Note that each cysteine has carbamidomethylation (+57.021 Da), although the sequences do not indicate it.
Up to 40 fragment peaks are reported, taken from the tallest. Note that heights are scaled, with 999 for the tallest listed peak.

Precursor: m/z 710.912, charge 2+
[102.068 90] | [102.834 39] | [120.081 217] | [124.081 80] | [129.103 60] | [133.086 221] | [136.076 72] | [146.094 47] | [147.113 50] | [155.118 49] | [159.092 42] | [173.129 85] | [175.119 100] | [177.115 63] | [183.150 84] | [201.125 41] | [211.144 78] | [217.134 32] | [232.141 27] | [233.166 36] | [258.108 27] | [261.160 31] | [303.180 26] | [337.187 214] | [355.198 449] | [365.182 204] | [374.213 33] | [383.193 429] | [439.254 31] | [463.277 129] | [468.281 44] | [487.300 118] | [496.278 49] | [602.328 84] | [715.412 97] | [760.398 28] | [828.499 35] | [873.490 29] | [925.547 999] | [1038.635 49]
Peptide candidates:
1. (-17.03)-QASIIPLLDLAQR (99%)
Modified residues: cyclisation to pyroglutamate on the N-terminus; Backbone bonds with an ion: 9 of 12; Precursor neutral mass: 1419.809 Da; Residues whose order the peaks leave open: Q1-I4
Interpreted peaks:
y1+ +R: 175.119
y2+ +Q: 303.180
y3+ +A: 374.213
y4+ +L: 487.300
y5+ +D: 602.328
y6+ +L: 715.412
y7+ +L: 828.499
y8+ +P: 925.547
y8++: 463.277
y9+ +I: 1038.635
b4+: 383.193
b5+ +I: 496.278
b4-H2O+: 365.182
a4+: 355.198
a5+: 468.281
int SI-CO: 173.129
int IP-CO: 183.150
int SI: 201.125
int IP: 211.144
int PLLD: 439.254

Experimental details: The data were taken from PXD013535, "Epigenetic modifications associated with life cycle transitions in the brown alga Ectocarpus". Sampled organism(s): Ectocarpus siliculosus. The sample: strain: Ec32; material: histones from isolated nuclei; extract: acid-extracted histones, SDS-PAGE gel band, protease digest. Enzyme used for proteolysis: trypsin. Instrument and fragmentation method: Q Exactive HF-X, HCD.